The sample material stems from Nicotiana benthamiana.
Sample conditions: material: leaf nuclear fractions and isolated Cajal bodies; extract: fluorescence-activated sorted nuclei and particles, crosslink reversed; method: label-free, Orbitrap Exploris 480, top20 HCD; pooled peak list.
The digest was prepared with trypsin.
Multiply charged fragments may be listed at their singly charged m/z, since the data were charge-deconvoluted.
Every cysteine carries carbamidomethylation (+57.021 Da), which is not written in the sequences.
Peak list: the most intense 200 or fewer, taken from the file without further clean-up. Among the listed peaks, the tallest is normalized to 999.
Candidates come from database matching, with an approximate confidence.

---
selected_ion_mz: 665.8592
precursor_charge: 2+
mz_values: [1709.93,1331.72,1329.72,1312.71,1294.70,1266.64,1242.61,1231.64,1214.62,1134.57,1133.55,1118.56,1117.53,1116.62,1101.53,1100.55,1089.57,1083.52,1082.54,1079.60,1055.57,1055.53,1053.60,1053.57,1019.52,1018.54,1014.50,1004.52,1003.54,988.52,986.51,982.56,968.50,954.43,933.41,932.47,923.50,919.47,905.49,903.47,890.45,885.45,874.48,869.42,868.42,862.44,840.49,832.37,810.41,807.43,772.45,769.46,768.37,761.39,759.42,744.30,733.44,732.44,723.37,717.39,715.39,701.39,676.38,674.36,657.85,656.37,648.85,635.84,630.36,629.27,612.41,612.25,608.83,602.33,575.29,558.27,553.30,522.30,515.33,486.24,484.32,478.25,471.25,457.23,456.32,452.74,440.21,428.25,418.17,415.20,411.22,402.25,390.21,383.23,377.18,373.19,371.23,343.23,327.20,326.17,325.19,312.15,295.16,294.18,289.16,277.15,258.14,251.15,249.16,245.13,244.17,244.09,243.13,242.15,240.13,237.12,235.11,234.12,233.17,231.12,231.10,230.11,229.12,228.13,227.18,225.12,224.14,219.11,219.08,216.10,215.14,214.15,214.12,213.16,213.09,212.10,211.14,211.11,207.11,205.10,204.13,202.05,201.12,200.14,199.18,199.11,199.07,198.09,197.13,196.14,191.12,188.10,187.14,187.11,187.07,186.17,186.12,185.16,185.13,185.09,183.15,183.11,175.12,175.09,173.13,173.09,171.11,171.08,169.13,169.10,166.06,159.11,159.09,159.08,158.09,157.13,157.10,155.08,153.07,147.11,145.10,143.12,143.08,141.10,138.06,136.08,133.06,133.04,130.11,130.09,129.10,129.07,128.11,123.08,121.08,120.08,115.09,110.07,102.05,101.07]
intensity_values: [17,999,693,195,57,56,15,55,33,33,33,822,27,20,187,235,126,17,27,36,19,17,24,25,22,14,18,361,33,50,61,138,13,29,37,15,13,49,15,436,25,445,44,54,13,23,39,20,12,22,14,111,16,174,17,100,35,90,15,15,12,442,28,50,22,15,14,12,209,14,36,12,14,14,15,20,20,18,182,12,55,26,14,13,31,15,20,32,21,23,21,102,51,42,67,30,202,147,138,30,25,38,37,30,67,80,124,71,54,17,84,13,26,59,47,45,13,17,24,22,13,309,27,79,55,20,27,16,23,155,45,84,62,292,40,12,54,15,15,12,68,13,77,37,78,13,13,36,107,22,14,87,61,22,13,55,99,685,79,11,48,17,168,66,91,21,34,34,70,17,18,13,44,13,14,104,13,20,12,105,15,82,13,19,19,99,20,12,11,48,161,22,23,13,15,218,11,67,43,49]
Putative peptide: QLTNISGNLWGK (90%)
Modified residues: none
Formula: C59H95N17O18
Matched intensity: 10%
Bond coverage: 8 of 11
Observed mass: 1329.704 Da
Assigned peaks: 101.07 -> a1, 129.10 -> y1-H2O, 130.09 -> y1-NH3, 130.11 -> y1-H2O isotope, 147.11 -> y1, 159.09 -> imm(W), 186.12 -> y2-H2O, 187.11 -> y2-NH3, 204.13 -> y2, 214.15 -> a2, 224.14 -> b2-H2O, 225.12 -> b2-NH3, 242.15 -> b2, 325.19 -> b3-H2O, 326.17 -> b3-NH3, 373.19 -> y3-NH3, 390.21 -> y3, 440.21 -> b4-NH3, 553.30 -> b5-NH3, 674.36 -> y6, 761.39 -> y7, 810.41 -> b8-H2O, 874.48 -> y8, 988.52 -> y9, 1089.57 -> y10